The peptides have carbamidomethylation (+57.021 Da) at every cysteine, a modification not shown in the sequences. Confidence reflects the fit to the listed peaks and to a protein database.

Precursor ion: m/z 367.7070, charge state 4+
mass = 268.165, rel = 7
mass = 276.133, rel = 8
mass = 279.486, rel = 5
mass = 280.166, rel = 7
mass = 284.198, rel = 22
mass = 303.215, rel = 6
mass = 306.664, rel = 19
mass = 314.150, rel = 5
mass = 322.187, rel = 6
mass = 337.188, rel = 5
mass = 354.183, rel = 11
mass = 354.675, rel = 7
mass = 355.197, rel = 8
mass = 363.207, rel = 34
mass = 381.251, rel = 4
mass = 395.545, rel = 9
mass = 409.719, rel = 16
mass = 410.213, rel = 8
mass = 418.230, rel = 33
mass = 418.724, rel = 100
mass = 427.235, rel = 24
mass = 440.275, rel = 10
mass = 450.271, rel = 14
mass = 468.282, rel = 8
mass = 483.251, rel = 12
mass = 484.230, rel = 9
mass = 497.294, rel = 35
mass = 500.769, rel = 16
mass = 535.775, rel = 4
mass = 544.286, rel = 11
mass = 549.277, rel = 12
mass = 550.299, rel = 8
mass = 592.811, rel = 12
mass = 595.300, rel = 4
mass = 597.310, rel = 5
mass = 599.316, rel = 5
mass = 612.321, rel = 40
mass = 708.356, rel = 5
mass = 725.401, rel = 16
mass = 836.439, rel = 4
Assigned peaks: 276.133: FQ internal, 284.198: b3, 303.215: y2, 306.664: y5++, 363.207: y6++, 381.251: b4, 395.545: y10+++, 418.230: y7-H2O++, 418.724: y7-NH3++, 427.235: y7++, 440.275: y3, 450.271: b5-H2O, 468.282: b5, 497.294: y4, 500.769: y8++, 535.775: y9-NH3++, 544.286: y9++, 592.811: y10++, 595.300: y5-NH3, 612.321: y5, 725.401: y6, 836.439: y7-NH3
Best candidate: VALPSFQLDGHRK, 99%
Modifications: none | Calculated mass: 1466.7994 Da | Share of listed intensity explained: 75% | Measured neutral mass: 1466.799 Da | Order not shown by the fragments: V1-L3, R12-K13

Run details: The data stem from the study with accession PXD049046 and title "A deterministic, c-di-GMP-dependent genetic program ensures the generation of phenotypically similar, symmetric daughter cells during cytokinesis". Species sampled: Myxococcus xanthus. Sample details: material: cells; treatment: biotin 100 µM and cephalexin 35 µg/ml; time: 4 h; medium: 1% CTT liquid medium; extract: streptavidin enrichment of biotinylated proteins, on-bead tryptic digest. The peptides come from proteins digested with trypsin. Mass spectrometer Orbitrap Exploris 480, fragmentation HCD.